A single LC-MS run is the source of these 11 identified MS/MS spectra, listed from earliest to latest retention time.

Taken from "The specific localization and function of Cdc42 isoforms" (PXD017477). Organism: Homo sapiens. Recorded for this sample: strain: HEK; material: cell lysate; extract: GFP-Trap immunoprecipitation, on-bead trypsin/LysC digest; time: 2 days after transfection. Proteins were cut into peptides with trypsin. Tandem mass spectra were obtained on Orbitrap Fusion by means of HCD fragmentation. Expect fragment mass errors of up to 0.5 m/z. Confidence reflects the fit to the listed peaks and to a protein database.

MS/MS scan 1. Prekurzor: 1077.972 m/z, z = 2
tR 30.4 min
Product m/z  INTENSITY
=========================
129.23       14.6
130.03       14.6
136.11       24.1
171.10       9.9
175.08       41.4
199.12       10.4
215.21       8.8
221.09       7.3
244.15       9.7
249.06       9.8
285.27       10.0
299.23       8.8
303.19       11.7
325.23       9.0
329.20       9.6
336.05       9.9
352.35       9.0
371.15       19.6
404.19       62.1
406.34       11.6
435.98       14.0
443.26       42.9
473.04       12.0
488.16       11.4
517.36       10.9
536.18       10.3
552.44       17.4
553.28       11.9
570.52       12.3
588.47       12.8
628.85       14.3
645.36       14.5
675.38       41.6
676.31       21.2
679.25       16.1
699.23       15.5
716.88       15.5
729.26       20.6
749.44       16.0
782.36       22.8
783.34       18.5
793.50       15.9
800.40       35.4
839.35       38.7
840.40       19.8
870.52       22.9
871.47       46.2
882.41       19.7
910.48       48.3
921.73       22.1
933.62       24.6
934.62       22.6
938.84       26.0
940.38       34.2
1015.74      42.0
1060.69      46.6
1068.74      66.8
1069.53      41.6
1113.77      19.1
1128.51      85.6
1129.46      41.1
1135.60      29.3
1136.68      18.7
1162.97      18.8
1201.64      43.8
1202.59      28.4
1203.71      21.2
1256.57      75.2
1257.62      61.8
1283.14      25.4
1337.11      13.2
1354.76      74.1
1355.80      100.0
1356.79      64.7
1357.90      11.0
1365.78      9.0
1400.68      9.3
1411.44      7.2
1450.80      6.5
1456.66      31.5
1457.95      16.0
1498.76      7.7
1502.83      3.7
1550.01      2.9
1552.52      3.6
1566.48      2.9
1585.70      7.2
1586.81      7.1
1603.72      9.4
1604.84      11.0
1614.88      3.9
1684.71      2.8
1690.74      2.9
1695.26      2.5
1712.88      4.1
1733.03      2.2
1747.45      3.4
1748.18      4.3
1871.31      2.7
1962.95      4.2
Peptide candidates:
1. YGDSEFTVQSTTGHCVHMR 0.90
Marked peaks:
y1	175.08
b2	221.09
b3	336.05
y3	443.26
y11^2+	628.85
y5	645.36
b6	699.23
y6	782.36
y14-H2O^2+	793.50
b7	800.40
y7	839.35
y7 iso1	840.40
y16^2+	910.48
y8	940.38
precursor-H2O^2+	1068.74
y10	1128.51
y10 iso1	1129.46
y11	1256.57
y11 iso1	1257.62
y12	1355.80
y12 iso1	1356.79
y13	1456.66
y14	1603.72
y14 iso1	1604.84
a16	1684.71
b16	1712.88
b18-H2O	1962.95

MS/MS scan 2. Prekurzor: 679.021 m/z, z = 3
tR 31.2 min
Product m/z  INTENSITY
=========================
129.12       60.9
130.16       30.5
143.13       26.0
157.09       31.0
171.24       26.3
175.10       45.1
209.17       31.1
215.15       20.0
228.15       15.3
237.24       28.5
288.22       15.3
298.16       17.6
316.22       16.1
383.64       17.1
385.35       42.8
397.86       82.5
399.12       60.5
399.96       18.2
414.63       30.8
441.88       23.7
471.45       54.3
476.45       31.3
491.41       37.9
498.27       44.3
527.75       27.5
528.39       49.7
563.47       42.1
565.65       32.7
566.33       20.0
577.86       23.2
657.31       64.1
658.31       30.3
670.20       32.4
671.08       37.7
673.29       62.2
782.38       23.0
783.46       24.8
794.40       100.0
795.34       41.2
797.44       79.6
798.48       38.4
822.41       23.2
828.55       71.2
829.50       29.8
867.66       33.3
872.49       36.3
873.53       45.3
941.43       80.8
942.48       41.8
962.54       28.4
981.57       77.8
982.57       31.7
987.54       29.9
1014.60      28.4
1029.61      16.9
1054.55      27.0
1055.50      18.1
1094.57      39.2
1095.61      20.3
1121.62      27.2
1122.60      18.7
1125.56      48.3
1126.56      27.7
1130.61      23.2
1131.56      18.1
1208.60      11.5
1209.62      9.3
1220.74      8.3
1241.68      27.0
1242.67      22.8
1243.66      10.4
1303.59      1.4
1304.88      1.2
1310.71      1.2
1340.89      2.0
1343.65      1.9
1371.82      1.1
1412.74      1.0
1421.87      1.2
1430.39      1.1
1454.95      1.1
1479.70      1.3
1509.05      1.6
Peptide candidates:
1. VAGREGNLIAIFHEEHSR 0.99
Marked peaks:
a2	143.13
y1-H2O	157.09
b2	171.24
y1	175.10
b3	228.15
y6^2+	397.86
y3 or b8^2+	399.12
y7^2+	471.45
b10^2+	491.41
y8^2+	527.75
y4	528.39
y9^2+	563.47
y5	657.31
y5 iso1	658.31
precursor-H2O^3+	673.29
y6	794.40
y6 iso1	795.34
b8	797.44
b8 iso1	798.48
y7	941.43
y7 iso1	942.48
b10	981.57
b10 iso1	982.57
y8	1054.55
y8 iso1	1055.50
b11	1094.57
b11 iso1	1095.61
y9	1125.56
y9 iso1	1126.56
b12	1241.68
b12 iso1	1242.67

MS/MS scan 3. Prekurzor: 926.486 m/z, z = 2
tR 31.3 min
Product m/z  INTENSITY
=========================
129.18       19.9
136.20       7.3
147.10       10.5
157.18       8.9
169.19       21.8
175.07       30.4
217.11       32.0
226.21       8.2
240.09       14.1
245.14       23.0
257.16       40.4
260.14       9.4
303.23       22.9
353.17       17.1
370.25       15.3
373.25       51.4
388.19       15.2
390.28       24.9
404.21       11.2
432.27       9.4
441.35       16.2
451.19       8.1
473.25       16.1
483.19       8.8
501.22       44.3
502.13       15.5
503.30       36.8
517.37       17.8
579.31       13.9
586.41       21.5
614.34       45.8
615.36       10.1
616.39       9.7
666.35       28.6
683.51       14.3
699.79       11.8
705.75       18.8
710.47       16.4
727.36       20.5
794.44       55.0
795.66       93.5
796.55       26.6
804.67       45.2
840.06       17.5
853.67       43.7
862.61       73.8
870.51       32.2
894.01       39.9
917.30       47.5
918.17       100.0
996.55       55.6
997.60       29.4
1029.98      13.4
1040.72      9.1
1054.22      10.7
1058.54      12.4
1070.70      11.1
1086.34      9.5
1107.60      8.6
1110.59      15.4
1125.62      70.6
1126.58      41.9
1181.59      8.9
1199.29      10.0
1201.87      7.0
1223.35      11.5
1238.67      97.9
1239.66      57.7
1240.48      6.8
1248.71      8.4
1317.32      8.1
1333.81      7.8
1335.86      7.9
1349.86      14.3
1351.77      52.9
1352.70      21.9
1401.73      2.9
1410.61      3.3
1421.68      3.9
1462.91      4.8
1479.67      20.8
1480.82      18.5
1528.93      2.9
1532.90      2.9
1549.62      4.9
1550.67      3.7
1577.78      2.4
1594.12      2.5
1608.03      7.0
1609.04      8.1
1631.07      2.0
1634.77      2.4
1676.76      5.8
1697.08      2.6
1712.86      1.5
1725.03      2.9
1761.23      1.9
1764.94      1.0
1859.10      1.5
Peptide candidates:
1. LMQQLLESDKYAERK 0.99
Marked peaks:
y1-H2O	129.18
imm Y	136.20
y1	147.10
a2	217.11
b2	245.14
y2	303.23
b3	373.25
y3	432.27
a4	473.25
b4-H2O	483.19
b4	501.22
b4 iso1	502.13
y4	503.30
a5	586.41
b5	614.34
b5 iso1	615.36
y5	666.35
b6-NH3	710.47
b6	727.36
y6	794.44
y13^2+	804.67
b14^2+	853.67
precursor-H2O^2+	917.30
y8	996.55
y8 iso1	997.60
b9	1058.54
y9-H2O	1107.60
y9	1125.62
y9 iso1	1126.58
y10	1238.67
y10 iso1	1239.66
y11-H2O	1333.81
y11	1351.77
y11 iso1	1352.70
y12-NH3	1462.91
y12	1479.67
y12 iso1	1480.82
b13-NH3	1532.90
y13	1608.03
y13 iso1	1609.04

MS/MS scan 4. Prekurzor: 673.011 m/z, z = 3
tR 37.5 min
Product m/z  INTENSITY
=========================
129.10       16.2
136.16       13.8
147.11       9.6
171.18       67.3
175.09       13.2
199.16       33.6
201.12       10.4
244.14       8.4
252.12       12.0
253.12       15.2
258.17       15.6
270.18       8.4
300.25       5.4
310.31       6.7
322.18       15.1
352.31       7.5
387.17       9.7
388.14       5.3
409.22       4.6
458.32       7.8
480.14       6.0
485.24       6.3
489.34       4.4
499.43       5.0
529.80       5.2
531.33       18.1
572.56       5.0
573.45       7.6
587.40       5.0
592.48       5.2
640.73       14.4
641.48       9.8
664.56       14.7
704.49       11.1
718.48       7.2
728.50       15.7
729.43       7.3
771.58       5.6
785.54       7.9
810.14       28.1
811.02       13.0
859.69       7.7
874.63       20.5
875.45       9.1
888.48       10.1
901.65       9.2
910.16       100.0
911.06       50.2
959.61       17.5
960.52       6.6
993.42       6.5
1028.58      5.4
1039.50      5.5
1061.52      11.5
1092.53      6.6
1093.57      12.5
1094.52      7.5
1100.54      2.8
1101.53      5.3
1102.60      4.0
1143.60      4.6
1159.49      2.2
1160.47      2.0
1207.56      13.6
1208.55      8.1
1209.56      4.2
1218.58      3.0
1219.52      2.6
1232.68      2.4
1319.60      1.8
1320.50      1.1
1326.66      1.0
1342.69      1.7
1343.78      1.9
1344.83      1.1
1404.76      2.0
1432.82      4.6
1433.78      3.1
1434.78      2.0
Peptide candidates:
1. VVAEYLNGAVREESIHCK 0.90
Marked peaks:
y1-H2O	129.10
imm Y	136.16
y1	147.11
a2	171.18
b2	199.16
b3-H2O	252.12
b3	270.18
y3	387.17
y13^2+	728.50
y14^2+	810.14
y15^2+	874.63
y16^2+	910.16
y17^2+	959.61
y9	1100.54
y12	1342.69

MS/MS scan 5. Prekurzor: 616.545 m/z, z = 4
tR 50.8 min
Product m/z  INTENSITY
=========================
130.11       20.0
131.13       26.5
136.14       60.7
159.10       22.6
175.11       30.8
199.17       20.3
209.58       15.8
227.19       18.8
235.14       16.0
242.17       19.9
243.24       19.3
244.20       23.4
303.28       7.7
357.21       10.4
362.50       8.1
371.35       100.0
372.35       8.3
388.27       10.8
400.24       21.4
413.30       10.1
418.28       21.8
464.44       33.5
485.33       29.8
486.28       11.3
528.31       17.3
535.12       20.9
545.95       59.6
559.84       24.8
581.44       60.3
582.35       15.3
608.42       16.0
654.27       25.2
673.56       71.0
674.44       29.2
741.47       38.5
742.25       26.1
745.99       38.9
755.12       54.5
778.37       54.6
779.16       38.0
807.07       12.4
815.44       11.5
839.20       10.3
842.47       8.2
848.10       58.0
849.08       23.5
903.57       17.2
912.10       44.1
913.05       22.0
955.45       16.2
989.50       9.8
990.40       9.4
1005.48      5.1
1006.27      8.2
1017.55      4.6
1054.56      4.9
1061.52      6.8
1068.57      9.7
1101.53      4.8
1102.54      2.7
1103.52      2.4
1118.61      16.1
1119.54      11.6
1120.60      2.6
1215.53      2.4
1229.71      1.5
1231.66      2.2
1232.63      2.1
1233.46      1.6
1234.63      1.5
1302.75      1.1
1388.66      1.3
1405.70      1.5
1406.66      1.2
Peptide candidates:
1. LQDFHQWYLAAYADHADSRR 0.99
Marked peaks:
imm Y	136.14
imm W	159.10
y1	175.11
y3^2+	209.58
b2	242.17
b3	357.21
y6^2+	371.35
y10^3+	388.27
y3-H2O	400.24
y3	418.28
y8^2+	464.44
y9^2+	545.95
b8^2+ or y14-H2O^3+	559.84
y10^2+	581.44
y16^3+	654.27
y12^2+	673.56
y6	741.47
y13-H2O^2+	745.99
y13^2+	755.12
y14^2+	848.10
y15^2+	912.10
b7	955.45
b8-NH3	1101.53
b8	1118.61
b8 iso1	1119.54
y11-NH3	1215.53
b9	1231.66
b10	1302.75

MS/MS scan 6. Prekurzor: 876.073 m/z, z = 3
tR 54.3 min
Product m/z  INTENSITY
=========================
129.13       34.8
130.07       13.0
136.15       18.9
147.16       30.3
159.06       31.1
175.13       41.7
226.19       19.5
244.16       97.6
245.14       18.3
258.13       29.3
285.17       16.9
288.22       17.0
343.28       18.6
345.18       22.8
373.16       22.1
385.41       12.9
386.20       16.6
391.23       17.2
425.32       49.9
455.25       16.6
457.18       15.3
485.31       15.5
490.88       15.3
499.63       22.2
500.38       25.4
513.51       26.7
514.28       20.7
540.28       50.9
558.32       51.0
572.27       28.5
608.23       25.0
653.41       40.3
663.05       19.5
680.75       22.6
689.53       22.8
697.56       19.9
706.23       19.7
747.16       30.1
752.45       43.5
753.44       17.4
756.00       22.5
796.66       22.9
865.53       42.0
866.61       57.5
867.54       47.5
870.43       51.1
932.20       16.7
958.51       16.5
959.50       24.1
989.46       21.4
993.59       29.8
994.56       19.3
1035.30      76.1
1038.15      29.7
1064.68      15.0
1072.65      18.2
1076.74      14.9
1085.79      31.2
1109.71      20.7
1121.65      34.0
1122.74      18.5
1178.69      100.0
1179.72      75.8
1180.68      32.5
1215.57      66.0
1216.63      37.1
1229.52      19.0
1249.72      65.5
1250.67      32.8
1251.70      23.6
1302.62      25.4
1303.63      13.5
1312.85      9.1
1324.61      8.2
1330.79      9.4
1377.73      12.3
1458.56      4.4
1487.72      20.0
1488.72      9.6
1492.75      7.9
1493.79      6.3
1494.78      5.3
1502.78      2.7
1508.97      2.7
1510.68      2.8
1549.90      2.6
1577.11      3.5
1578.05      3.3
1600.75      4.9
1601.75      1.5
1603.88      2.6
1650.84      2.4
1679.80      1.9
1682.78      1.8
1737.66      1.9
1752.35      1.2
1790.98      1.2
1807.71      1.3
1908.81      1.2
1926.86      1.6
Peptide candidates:
1. ATFHTPFSHLGQSPEGCSSYTFPK 0.90
Marked peaks:
y1-H2O	129.13
imm Y	136.15
y1	147.16
y2-H2O	226.19
y2	244.16
y3-H2O	373.16
y3	391.23
b4	457.18
b5-H2O	540.28
b5	558.32
y11^2+	608.23
b12^2+	663.05
b13-H2O^2+	697.56
b13^2+	706.23
precursor-H2O^3+	870.43
y8	932.20
y9	989.46
y19^2+	1035.30
y20-H2O^2+	1076.74
y20^2+	1085.79
b21-H2O^2+	1109.71
b10-H2O	1121.65
b10-H2O iso1	1122.74
b11-H2O	1178.69
b11-H2O iso1	1179.72
y11	1215.57
y11 iso1	1216.63
y12	1302.62
y12 iso1	1303.63
b12	1324.61
y14	1487.72
y14 iso1	1488.72
b14	1508.97
y15	1600.75
y15 iso1	1601.75

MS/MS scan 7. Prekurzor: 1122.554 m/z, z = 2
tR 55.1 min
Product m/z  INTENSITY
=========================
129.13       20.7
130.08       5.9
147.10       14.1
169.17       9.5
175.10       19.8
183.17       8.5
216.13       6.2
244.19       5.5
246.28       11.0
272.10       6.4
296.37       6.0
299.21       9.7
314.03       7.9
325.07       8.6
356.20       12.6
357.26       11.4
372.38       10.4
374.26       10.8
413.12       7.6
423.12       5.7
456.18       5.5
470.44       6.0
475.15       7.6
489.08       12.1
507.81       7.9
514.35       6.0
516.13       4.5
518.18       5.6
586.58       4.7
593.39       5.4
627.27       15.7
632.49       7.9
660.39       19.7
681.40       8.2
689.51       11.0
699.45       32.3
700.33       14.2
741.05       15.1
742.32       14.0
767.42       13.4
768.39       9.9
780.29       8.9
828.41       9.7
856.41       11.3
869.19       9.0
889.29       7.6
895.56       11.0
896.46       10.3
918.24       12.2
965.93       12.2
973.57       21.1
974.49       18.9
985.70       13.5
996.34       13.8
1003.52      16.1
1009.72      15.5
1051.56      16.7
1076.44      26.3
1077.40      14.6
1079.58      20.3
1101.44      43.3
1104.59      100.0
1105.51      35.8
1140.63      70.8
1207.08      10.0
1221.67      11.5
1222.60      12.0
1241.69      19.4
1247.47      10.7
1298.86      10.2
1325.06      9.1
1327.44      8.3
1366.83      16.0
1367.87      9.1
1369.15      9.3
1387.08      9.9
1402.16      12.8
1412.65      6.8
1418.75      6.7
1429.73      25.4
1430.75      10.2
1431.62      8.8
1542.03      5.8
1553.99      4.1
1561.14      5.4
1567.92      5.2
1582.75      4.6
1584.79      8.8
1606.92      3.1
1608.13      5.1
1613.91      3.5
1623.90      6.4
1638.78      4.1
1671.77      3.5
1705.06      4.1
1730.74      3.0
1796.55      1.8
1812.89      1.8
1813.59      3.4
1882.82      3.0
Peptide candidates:
1. AAREECPVFTPPGGETLDQVK 0.90
Marked peaks:
y1-H2O	129.13
y1	147.10
y2	246.28
b3	299.21
y3-H2O	356.20
y3	374.26
b6	660.39
a8	828.41
b8	856.41
y18^2+	973.57
b9	1003.52
y19^2+	1051.56
b10	1104.59
b10 iso1	1105.51
y11	1140.63
y12	1241.69
b14	1412.65
y15-NH3	1567.92
y15	1584.79

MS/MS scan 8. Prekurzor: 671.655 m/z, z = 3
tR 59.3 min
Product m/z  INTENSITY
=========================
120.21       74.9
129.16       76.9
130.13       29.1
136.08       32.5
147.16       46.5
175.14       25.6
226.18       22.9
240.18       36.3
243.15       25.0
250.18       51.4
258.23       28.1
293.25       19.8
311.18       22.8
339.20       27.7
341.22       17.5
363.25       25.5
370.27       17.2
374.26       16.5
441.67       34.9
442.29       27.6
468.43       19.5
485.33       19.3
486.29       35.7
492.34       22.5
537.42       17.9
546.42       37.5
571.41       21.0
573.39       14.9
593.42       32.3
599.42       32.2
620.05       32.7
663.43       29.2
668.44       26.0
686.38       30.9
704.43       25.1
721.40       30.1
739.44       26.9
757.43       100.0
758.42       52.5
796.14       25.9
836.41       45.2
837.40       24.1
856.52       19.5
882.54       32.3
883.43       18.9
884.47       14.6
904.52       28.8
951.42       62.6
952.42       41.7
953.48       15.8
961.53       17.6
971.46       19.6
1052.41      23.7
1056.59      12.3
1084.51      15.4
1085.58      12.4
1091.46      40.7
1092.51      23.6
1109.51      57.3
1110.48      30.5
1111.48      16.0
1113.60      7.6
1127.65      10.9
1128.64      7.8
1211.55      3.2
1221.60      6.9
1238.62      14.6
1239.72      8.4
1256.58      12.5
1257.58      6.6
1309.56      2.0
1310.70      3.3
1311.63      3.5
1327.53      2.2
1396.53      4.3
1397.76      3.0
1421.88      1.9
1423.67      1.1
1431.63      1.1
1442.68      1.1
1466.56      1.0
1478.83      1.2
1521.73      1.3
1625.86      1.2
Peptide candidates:
1. KEDLISAFGTDDQTEICK 0.90
Marked peaks:
imm F	120.21
y1-H2O	129.16
y1	147.16
b2-H2O	240.18
y2	250.18
b2	258.23
y3	363.25
b4	486.29
y4	492.34
a5	571.41
y5	593.42
b5	599.42
b6-H2O	668.44
b6	686.38
y6-NH3	704.43
y6	721.40
b7-H2O	739.44
b7	757.43
b7 iso1	758.42
y7	836.41
y7 iso1	837.40
b16^2+	882.54
b8	904.52
y8	951.42
y8 iso1	952.42
b9	961.53
y9	1052.41
y10	1109.51
y10 iso1	1110.48
y11	1256.58
y11 iso1	1257.58
y12-H2O	1309.56
y12-NH3	1310.70
y12	1327.53
y13-H2O	1396.53
b14	1521.73

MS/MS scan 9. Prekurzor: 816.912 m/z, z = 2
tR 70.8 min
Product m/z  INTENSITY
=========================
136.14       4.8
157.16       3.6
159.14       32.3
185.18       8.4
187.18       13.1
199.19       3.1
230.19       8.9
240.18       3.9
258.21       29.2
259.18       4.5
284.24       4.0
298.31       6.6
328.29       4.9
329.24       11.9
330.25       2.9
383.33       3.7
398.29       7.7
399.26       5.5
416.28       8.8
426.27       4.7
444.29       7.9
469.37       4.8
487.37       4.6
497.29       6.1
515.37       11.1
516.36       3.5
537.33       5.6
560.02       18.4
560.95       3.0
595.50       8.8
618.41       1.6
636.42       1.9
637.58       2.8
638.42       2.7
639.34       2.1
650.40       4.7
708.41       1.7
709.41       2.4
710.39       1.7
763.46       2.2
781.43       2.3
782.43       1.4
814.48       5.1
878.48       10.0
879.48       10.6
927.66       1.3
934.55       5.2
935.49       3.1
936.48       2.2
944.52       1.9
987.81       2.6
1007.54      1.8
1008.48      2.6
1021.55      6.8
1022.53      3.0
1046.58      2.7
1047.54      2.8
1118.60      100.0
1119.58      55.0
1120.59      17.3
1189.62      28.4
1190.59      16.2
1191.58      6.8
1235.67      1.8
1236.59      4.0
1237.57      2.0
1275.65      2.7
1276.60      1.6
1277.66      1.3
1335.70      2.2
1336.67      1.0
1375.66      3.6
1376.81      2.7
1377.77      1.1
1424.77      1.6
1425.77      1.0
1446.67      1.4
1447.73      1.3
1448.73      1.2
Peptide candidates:
1. SVAWAPSGNLLATCSR 0.90
Marked peaks:
y1-H2O	157.16
b2	187.18
a3	230.19
b3-H2O	240.18
b3	258.21
a4	416.28
b4-H2O	426.27
b4	444.29
a5	487.37
b5-H2O	497.29
b5	515.37
b5 iso1	516.36
y5	537.33
y11^2+	560.02
y12^2+	595.50
y6	650.40
y7	763.46
y9	934.55
y9 iso1	935.49
y10	1021.55
y10 iso1	1022.53
y11	1118.60
y11 iso1	1119.58
y12	1189.62
y12 iso1	1190.59
y13	1375.66
y13 iso1	1376.81

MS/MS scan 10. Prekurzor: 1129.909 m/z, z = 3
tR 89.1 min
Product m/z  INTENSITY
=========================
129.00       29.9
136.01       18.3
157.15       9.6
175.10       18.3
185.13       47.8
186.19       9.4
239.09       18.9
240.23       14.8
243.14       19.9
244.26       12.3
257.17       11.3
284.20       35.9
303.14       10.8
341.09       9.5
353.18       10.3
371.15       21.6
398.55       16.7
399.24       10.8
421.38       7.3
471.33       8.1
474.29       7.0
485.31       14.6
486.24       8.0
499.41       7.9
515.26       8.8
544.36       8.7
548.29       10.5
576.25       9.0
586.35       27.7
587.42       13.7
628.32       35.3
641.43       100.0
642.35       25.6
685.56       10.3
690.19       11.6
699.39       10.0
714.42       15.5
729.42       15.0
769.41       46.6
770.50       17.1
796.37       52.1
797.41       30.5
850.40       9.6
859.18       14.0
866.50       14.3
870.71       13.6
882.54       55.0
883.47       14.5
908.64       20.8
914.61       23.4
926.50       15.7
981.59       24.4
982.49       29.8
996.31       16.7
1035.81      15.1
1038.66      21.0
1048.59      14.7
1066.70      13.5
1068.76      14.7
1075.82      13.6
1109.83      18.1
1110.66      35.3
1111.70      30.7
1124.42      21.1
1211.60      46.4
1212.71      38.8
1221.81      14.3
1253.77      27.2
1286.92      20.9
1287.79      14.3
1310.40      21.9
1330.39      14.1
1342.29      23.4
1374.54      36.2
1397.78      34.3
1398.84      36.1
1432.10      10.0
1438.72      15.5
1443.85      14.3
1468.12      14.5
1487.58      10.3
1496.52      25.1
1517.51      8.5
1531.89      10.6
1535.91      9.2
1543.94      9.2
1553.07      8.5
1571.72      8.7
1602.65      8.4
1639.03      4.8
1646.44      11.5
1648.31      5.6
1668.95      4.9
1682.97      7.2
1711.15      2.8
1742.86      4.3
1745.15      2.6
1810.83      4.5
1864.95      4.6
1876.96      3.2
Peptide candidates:
1. ALVLGGFAHMDTETKQQYWTEVLQPLQQR 0.99
Marked peaks:
imm Y	136.01
a2 or y1-H2O	157.15
y1	175.10
b2	185.13
b3	284.20
y2	303.14
b10^2+	499.41
y4	544.36
y5	641.43
y5 iso1	642.35
y11^2+	699.39
b8	729.42
y6	769.41
y6 iso1	770.50
b16^2+	850.40
b9	866.50
y7	882.54
y7 iso1	883.47
b17^2+	914.61
y8	981.59
b18^2+	996.31
y26^3+	1035.81
y27^3+	1068.76
y9	1110.66
y9 iso1	1111.70
y10	1211.60
y10 iso1	1212.71
b22^2+	1253.77
b23^2+	1310.40
y21^2+	1330.39
b24^2+	1374.54
y11	1397.78
y11 iso1	1398.84
y24^2+	1468.12
y25^2+	1496.52
y26^2+	1553.07
b15	1571.72
y27^2+	1602.65
b16-NH3	1682.97
b17-NH3	1810.83

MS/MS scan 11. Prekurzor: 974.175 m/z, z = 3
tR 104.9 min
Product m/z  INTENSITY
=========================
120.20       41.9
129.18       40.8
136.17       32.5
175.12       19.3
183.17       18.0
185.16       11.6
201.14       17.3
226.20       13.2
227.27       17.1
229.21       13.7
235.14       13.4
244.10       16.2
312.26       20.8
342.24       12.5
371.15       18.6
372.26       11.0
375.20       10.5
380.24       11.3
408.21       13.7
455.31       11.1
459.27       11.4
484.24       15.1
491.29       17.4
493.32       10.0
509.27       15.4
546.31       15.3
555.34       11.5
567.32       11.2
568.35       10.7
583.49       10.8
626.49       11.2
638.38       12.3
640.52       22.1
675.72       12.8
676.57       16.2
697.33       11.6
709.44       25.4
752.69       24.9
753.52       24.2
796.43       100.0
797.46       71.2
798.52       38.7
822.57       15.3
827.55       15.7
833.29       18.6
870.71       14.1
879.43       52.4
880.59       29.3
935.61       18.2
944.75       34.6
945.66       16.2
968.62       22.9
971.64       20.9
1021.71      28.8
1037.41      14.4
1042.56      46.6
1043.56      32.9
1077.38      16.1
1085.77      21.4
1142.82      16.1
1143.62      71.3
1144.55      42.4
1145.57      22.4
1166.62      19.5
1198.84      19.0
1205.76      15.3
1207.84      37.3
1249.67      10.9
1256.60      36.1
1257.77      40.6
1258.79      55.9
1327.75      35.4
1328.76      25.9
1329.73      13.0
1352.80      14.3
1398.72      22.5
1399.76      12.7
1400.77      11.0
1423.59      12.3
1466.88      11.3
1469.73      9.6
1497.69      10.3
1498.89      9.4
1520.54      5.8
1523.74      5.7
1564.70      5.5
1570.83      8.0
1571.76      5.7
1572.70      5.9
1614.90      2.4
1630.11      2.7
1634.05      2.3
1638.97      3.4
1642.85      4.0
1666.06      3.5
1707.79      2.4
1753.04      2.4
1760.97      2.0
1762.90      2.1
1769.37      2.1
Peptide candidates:
1. TRENPVVPIGCLATAAALTYGLYSFHR 0.90
Marked peaks:
imm F	120.20
imm Y	136.17
y1	175.12
y2	312.26
y3	459.27
b4-NH3	484.24
y4	546.31
b12^2+	640.52
b6	697.33
y5	709.44
b7	796.43
y6	822.57
b17^2+	833.29
y7	879.43
y7 iso1	880.59
b20^2+	1021.71
y8	1042.56
y8 iso1	1043.56
y9	1143.62
y9 iso1	1144.55
b11	1166.62
y10	1256.60
y24-H2O^2+	1258.79
y11	1327.75
y11 iso1	1328.76
y12	1398.72
y12 iso1	1399.76
y13	1469.73
y14	1570.83
y14 iso1	1571.76
b18-NH3	1760.97